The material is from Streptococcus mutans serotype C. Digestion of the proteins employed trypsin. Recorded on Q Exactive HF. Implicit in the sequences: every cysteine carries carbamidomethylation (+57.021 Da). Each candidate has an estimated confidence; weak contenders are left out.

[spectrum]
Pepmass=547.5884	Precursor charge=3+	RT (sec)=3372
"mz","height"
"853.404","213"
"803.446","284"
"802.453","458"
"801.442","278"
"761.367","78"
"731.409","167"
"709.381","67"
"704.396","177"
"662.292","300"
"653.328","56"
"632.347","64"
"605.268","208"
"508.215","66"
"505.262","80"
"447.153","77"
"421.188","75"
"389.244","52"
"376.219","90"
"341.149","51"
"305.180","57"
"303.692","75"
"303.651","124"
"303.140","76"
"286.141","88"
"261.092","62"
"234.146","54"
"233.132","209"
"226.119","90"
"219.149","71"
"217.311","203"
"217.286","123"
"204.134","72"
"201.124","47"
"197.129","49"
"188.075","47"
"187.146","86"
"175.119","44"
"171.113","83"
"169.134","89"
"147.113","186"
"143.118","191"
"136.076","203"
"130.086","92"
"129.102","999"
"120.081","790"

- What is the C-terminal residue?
  Residue: lysine (K).

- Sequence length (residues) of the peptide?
  Residue count: 16.

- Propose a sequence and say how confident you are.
  MEGEVLEGGSFEAASK
How sure: very strong, 99%

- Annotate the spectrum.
  immonium F 120.081
y1-H2O 129.102
y1-NH3 130.086
y1 147.113
y2 234.146
b2 261.092
int(GEV) 286.141
y3 305.180
y4 376.219
b4 447.153
y5 505.262
y13-H2O²⁺ 653.328
y9 853.404

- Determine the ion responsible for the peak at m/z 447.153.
  The ion observed at m/z 447.153 is b4. It represents the first 4 residues (MEGE), charge 1+.

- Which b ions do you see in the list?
  b2 and b4.

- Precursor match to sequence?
  Against the calculated m/z of 547.5873, the error is +2.1 ppm.

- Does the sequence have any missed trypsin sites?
  No missed cleavages.